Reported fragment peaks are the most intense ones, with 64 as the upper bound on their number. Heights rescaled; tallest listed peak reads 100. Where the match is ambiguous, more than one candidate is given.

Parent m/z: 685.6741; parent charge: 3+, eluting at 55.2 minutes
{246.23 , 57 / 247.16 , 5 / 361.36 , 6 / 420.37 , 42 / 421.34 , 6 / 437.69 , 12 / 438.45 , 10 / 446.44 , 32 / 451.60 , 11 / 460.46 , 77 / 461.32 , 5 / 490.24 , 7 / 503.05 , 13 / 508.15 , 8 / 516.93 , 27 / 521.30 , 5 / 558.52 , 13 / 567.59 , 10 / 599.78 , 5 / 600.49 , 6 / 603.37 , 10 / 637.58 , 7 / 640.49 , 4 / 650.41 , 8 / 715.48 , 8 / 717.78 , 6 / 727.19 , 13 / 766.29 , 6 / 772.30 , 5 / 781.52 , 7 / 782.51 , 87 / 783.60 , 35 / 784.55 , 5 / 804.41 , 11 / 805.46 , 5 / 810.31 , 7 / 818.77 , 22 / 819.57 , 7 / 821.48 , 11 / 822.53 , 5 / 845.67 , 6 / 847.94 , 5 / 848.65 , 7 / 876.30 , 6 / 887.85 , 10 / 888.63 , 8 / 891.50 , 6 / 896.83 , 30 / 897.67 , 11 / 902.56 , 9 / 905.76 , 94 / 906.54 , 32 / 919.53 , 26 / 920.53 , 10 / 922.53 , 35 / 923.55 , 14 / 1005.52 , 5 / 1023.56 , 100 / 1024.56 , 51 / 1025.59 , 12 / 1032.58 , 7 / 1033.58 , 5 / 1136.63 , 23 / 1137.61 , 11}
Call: (itraq8)-DTFNHLTTW(diox)LEDAR
ID confidence: 90%
Modified residues: an iTRAQ 8-plex tag on the N-terminus and dioxidation on W9 | Share of listed intensity explained: 73% | Backbone bonds with an ion: 11 of 13 | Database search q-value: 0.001 | Measured neutral mass: 2054.000 Da | Order taken from the database: F3-N4, A13-R14
Assignments: 246.23 [y2] | 361.36 [y3] | 420.37 [b1] | 421.34 [b1 13C] | 460.46 [b5++] | 490.24 [y4] | 516.93 [b6++] | 521.30 [b2] | 558.52 [b7-H2O++] | 567.59 [b7++] | 603.37 [y5] | 637.58 [y10++] | 640.49 [a3] | 650.41 [b3-H2O] | 727.19 [b9++] | 782.51 [b4] | 804.41 [y6-NH3] | 805.46 [y6-NH3 13C] | 818.77 [y13++] | 821.48 [y6] | 822.53 [y6 13C] | 847.94 [b11++] | 891.50 [a5] | 902.56 [b5-NH3] | 905.76 [b12++] | 919.53 [b5] | 920.53 [b5 13C] | 922.53 [y7] | 923.55 [y7 13C] | 1005.52 [y8-H2O] | 1023.56 [y8] | 1024.56 [y8 13C] | 1032.58 [b6] | 1033.58 [b6 13C] | 1136.63 [y9] | 1137.61 [y9 13C]

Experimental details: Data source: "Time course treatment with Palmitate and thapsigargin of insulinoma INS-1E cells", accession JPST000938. Sample: Rattus rattus. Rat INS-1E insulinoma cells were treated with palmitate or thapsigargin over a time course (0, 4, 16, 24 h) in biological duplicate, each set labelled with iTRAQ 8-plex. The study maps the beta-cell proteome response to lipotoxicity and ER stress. The sample: material: INS-1E insulinoma cells; strain: INS-1E. Enzyme used for proteolysis: trypsin. Fragmentation by CID; spectra measured on LTQ Orbitrap Velos. Low-resolution MS/MS; allow 0.5 m/z on fragment masses.